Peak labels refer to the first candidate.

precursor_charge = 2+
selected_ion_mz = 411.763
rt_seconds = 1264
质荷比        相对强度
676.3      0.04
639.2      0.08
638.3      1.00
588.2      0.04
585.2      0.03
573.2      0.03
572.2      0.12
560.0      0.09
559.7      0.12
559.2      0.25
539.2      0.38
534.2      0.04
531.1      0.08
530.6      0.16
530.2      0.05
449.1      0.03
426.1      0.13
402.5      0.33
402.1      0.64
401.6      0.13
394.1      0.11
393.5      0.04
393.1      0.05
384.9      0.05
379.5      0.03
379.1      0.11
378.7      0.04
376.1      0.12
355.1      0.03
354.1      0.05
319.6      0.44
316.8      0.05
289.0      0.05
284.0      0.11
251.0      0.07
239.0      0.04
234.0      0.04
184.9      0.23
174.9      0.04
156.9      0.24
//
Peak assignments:
289.0,y3
426.1,y4
539.2,y5
638.3,y6
319.6,y6++
376.1,y7++
184.9,b2
284.0,b3
534.2,b5
676.3,b7
379.1,b4-H2O
156.9,a2
402.5,prec-H2O++
639.2,y6 isotope
Sequences that fit:
- AIVIHAAK (99%)
Mods: none | Elemental formula: C38H67N11O9 | Monoisotopic mass: 821.5123 Da | Share of listed intensity explained: 58% | Bond coverage: 6 of 7 | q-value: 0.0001

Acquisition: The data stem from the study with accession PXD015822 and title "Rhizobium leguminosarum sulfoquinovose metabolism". Source organism: Rhizobium cf. leguminosarum. Sample details: material: whole cell lysate; treatment: sulfoquinovose. Protease used: trypsin. Setup: LTQ Orbitrap Elite, CID. Low-resolution MS/MS; allow 0.5 m/z on fragment masses.